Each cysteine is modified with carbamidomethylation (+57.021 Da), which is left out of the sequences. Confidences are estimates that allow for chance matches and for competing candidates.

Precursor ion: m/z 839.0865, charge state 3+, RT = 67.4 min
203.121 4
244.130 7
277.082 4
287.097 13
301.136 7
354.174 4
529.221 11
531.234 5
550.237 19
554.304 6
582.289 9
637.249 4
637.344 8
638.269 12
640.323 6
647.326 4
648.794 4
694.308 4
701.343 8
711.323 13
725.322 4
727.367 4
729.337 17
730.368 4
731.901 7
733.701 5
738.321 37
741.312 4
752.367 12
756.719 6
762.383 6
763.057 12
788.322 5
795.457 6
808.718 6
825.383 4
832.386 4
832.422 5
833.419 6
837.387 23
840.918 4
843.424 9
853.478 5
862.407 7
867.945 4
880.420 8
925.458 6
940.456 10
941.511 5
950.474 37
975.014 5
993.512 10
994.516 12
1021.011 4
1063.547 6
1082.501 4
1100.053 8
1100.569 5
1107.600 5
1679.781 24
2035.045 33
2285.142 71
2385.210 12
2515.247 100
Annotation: 637.344 (y_5+), 752.367 (y_6+ +D), 880.420 (y_7+ +Q), 993.512 (y_8+ +I), 731.901 (y_12++), 2035.045 (y_17+), 2285.142 (y_19+ +SY), 762.383 (y_19+++), 648.794 (b_11++), 862.407 (y_7-H2O+), 550.237 (b_5-H2O+), 203.121 (a_2+), 833.419 (p-NH3+++), 2515.247 (p+), 994.516 (y_8+ 13C)
Rank 1: MVSYSDEQIKDLIIQDYNGKR [90%]
Elemental formula: C109H175N29O37S
Monoisotopic mass: 2514.2424 Da
Bonds covered: 8 of 20
Protein match: UvrABC system protein A (SAMN05444388_11426, A0A1M5UK94)
Protein positions: 131-151

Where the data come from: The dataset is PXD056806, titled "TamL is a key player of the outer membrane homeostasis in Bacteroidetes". Sample origin: Flavobacterium johnsoniae. Sample conditions: medium: CYE medium. Enzymatic digestion was performed using trypsin. The instrument in this experiment was timsTOF Pro.